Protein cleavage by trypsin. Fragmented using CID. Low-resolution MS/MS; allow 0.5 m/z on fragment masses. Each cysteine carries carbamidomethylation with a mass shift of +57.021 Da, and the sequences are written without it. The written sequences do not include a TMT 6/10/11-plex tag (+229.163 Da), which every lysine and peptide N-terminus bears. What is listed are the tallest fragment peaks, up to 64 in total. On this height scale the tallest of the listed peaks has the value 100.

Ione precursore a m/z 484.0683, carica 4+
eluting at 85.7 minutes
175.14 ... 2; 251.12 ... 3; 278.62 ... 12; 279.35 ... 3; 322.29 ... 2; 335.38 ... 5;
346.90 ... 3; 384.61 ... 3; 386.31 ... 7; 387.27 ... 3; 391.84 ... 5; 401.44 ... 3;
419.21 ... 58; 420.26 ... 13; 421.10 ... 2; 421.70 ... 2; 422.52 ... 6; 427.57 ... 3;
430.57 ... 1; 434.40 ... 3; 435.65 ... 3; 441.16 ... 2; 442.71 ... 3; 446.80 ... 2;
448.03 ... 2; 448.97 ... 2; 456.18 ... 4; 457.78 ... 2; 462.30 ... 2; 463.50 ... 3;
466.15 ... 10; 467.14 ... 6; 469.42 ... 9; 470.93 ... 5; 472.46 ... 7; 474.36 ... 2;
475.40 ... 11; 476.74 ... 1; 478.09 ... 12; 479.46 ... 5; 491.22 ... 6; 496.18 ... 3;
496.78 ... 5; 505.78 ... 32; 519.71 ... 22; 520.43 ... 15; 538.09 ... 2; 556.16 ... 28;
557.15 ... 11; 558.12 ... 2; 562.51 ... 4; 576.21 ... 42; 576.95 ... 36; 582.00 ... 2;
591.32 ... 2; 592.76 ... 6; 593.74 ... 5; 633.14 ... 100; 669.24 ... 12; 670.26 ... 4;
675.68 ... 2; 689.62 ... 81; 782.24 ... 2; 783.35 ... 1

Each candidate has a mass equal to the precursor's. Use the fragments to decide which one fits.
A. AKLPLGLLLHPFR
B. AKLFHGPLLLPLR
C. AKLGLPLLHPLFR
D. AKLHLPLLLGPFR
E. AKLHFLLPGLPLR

Select A (AKLPLGLLLHPFR).

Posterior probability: 0.99
Fragment annotation: 278.62 y4++, 391.84 y6++, 419.21 y3, 420.26 y3 isotope, 505.78 b10+++, 519.71 b6++, 556.16 y4, 557.15 y4 isotope, 576.21 b7++, 582.00 y10++, 633.14 b8++, 669.24 y5, 670.26 y5 isotope, 689.62 b9++, 782.24 y6